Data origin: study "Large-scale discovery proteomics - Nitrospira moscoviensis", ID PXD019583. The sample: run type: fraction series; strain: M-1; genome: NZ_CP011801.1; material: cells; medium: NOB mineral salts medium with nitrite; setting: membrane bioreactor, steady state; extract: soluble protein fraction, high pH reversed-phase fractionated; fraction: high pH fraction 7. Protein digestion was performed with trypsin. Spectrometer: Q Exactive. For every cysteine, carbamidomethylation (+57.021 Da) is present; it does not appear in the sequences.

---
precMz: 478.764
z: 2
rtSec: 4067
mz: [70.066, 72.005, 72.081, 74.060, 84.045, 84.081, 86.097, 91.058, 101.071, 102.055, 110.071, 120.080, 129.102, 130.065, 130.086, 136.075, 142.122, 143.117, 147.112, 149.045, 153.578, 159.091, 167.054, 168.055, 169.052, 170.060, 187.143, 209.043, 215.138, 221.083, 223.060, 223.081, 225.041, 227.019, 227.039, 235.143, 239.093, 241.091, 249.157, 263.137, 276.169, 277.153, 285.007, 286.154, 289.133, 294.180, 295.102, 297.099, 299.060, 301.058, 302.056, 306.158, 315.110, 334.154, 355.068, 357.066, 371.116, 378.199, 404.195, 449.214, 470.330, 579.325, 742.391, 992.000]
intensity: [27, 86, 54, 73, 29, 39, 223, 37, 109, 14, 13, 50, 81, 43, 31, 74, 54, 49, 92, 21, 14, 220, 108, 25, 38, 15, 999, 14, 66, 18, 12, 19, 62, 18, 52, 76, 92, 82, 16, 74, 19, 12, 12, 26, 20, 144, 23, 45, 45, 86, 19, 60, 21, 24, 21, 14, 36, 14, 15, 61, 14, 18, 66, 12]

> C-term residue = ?
That is lysine (K).

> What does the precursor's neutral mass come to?
955.513 Da; that is (m/z − 1.00728) times 2.

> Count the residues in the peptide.
7 residues long.

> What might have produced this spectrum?
1. TIYVWFK - 0.95

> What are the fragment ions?
ion	m/z
a2	187.143
imm L/I	86.097
imm W	159.091
y2	294.180
y1	147.112
y1-H2O	129.102
internal YV-CO	235.143
internal YV	263.137
imm Y	136.075
a1	74.060
b2	215.138
y5	742.391
internal YVW	449.214
internal WF-CO	306.158
imm V	72.081
imm F	120.080
imm K-NH3	84.081
y1-NH3	130.086
internal VW	286.154
internal WF	334.154
y2-H2O	276.169
y4	579.325
b3	378.199
y2-NH3	277.153

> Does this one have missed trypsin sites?
No missed cleavages.

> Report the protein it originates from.
Putative NHL repeat protein (NITMOv2_1342, A0A0K2G9Z7), residues 632 to 638.